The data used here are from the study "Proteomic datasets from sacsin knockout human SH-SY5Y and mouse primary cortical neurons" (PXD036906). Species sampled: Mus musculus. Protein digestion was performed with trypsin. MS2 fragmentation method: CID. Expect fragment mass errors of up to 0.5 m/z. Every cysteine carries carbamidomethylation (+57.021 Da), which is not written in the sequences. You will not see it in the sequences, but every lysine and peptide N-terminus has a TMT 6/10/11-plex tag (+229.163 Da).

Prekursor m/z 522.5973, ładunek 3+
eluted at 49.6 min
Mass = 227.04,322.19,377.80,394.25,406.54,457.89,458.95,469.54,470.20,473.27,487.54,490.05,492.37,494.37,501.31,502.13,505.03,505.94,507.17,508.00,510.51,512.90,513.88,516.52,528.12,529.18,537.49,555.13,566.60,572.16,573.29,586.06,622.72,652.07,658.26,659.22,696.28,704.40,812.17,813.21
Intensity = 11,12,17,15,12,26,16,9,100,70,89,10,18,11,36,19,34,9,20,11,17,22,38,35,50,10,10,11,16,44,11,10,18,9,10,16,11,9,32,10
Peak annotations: {"322.19": "y2", "492.37": "y4", "652.07": "y5", "812.17": "y6", "406.54": "y6²⁺", "528.12": "b3", "377.80": "b5²⁺", "457.89": "b6²⁺", "622.72": "b9²⁺", "696.28": "b10²⁺", "516.52": "p-H2O³⁺", "529.18": "b3 13C", "813.21": "y6 13C"}
Sequence: GLQPECCAVFR 90%
Molecular formula: C64[13C]4H109N18[15N]O19S2 | Precursor mass error: +0.5 ppm | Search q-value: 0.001 | Protein match: RAF proto-oncogene serine/threonine-protein kinase (Raf1, Q99N57) | Residues: 90-100 | Order not fixed by the main ion series: G1-Q3, P4-E5, A8-V9